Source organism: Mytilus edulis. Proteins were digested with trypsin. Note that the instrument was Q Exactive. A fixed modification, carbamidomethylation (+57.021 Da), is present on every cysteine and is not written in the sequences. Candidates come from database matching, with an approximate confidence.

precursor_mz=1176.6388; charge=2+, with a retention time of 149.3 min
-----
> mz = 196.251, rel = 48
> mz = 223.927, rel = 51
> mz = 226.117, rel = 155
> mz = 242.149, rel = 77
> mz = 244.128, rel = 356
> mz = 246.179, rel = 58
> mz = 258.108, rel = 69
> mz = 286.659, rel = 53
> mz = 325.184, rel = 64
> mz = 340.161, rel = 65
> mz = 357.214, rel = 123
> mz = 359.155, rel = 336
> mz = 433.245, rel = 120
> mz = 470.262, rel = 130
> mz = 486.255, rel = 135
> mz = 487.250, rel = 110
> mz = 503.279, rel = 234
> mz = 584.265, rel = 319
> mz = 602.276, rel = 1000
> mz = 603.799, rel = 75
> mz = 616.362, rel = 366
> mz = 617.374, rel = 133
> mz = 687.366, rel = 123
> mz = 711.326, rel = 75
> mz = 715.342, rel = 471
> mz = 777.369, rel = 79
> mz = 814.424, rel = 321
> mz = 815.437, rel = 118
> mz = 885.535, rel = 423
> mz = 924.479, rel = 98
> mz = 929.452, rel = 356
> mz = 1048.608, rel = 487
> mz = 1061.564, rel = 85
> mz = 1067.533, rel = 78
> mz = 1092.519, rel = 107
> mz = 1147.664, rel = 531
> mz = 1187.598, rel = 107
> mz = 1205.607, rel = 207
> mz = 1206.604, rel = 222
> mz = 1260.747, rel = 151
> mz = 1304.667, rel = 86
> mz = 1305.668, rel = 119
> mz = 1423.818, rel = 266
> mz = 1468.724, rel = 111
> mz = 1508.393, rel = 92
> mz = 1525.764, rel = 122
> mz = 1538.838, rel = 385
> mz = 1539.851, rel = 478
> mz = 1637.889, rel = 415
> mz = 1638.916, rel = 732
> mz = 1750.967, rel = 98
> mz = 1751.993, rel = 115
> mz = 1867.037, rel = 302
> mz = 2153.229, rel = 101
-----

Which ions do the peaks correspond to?
246.179 = y2, 503.279 = y4, 616.362 = y5, 885.535 = y8, 1048.608 = y9, 1147.664 = y10, 1260.747 = y11, 1423.818 = y12, 1538.838 = y13, 1637.889 = y14, 1750.967 = y15, 244.128 = b3, 359.155 = b4, 487.250 = b5, 602.276 = b6, 814.424 = b8, 929.452 = b9, 1092.519 = b10, 1205.607 = b11, 1304.667 = b12, 357.214 = y3-H2O, 486.255 = y4-NH3, 226.117 = b3-H2O, 584.265 = b6-H2O, 1187.598 = b11-H2O, 242.149 = int. IQ, 258.108 = int. QE, 433.245 = int. IVYG, 1206.604 = b11 iso1, 1305.668 = b12 iso1, 1539.851 = y13 iso1

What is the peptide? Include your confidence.
SGVDKDIVDYIVYGIVIQEVK (confidence 99%)

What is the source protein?
acetyl-CoA C-acyltransferase (MEDL_21777, A0A8S3RL88), residues 86 to 106.

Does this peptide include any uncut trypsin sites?
1, located after K5.

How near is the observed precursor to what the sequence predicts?
By calculation the m/z is 1176.6385, which means an error of +0.3 ppm.

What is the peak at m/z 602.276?
The identity of the m/z 602.276 peak is b6: the first 6 residues (SGVDKD), charge 1+.